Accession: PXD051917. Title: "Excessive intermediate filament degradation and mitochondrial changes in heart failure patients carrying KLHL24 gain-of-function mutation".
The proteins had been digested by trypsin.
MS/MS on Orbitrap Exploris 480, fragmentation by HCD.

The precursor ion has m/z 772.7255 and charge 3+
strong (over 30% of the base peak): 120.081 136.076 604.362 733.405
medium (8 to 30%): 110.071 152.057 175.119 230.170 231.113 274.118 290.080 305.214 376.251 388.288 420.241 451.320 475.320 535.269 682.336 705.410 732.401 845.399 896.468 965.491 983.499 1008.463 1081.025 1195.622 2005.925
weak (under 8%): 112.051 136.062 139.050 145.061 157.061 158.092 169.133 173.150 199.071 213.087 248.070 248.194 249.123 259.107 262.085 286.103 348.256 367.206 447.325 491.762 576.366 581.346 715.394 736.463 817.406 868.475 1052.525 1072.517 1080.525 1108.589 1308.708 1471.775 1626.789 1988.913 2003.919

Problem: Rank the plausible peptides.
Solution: [TMTpro]-DDFYYLSQEDK[TMTpro]ER
Match probability: 0.99

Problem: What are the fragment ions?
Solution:
y1 +R: 175.119
y3 +K[TMTpro]E: 736.463
y6 +QED: 1108.589
y7 +S: 1195.622
y8 +L: 1308.708
y9 +Y: 1471.775
b1 +[TMTpro]-D: 420.241
b2 +D: 535.269
b3 +F: 682.336
b4 +Y: 845.399
b5 +Y: 1008.463
y1-17: 158.092
a4: 817.406
Imm-F: 120.081
Imm-Y: 136.076
whole tag: 305.214